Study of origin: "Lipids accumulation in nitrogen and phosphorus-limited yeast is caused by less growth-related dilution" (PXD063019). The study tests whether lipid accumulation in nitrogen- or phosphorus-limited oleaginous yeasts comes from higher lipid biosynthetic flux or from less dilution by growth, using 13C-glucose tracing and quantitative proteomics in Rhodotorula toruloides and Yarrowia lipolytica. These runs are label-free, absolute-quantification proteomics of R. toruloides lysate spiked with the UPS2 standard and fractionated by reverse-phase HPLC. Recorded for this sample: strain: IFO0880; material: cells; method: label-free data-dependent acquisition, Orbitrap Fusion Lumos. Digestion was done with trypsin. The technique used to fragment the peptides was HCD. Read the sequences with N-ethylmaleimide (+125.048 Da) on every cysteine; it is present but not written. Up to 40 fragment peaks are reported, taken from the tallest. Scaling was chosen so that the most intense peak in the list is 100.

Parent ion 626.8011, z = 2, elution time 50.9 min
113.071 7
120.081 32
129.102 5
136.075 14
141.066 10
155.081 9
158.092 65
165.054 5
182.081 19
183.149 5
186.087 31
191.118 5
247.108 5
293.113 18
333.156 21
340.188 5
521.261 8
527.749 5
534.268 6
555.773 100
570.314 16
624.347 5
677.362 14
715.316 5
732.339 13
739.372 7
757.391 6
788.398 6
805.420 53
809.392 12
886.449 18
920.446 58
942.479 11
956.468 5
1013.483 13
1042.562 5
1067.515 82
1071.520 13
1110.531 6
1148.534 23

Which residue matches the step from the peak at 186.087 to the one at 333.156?
The difference is 147.069, which corresponds to phenylalanine (F), residue mass 147.068.

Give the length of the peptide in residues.
Length: 10 residues.

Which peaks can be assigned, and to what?
ion	m/z
y1+ +Y	182.081
y4+ +PLE	521.261
y5+ +R	677.362
y6+ +Q	805.420
y7+ +D	920.446
y8+ +F	1067.515
b2+ +NA	186.087
b3+ +F	333.156
b6+ +DQR	732.339
b8+ +PL	942.479
b9+ +E	1071.520
y2-H2O+	293.113
y6-NH3+	788.398
b6-NH3+	715.316
b9-NH3++	527.749
a2+	158.092
int(PLE)	340.188
immonium F	120.081
immonium Y	136.075

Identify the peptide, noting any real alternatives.
NAFDQRPLEY - 99%

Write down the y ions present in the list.
y1, y4, y5, y6, y7 and y8.

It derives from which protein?
Glutathione synthetase (Rt10032_c10g4262, A0A511KK01, Rhodotorula toruloides), residues 228 to 237; it is shared, with other genes numbering 2.